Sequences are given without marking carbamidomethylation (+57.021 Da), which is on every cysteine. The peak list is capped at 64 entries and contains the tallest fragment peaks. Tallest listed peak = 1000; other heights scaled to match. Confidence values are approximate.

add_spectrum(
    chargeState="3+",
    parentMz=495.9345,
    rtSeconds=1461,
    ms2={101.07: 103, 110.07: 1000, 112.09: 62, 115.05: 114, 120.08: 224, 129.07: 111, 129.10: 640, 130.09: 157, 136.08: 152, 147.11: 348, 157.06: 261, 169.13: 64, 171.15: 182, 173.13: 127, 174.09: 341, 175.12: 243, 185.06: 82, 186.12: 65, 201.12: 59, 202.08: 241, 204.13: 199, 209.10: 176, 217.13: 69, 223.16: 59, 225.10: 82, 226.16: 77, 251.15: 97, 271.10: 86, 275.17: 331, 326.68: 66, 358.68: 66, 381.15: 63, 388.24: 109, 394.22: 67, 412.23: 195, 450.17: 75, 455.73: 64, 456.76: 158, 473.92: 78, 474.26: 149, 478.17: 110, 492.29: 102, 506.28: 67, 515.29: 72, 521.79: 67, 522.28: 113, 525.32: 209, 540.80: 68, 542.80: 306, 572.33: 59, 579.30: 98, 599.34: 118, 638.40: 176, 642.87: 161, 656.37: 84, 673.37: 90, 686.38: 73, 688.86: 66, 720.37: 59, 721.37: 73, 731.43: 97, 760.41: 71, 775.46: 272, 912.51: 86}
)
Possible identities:
  NSSLTAHHIIHAGK (90%)
Chemical formula: C64H104N22O19 | Theoretical neutral mass: 1484.7848 Da | Explained intensity: 66% | Cleavages seen: 13 of 13 | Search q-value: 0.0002 | Observed mass: 1484.782 Da | Order not shown by the fragments: none
Assigned peaks: internal AG-28 (101.07); imm H (110.07); internal AG (129.07); y1-18 (129.10); y1-17 (130.09); y1 (147.11); internal SL-28 (173.13); a2 (174.09); b2-17 (185.06); y2-18 (186.12); internal SL (201.12); b2 (202.08); y2 (204.13); internal AH (209.10); internal HI-28 (223.16); internal HI (251.15); b3-18 (271.10); y3 (275.17); y7^2 (388.24); y4-18 (394.22); y4 (412.23); y8^2 (456.76); y9^2 (492.29); y5 (525.32); y10^2 (542.80); y11^2 (599.34); y6 (638.40); y12^2 (642.87); y13^2 (686.38); y7 (775.46); y8 (912.51)

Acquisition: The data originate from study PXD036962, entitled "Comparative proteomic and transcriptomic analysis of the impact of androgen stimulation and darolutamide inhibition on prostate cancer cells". Sample organism: Homo sapiens. Sample conditions: strain: VCaP; material: prostate cancer cell line. Protein digestion was performed with trypsin. Instrument and fragmentation method: Q Exactive Plus, HCD.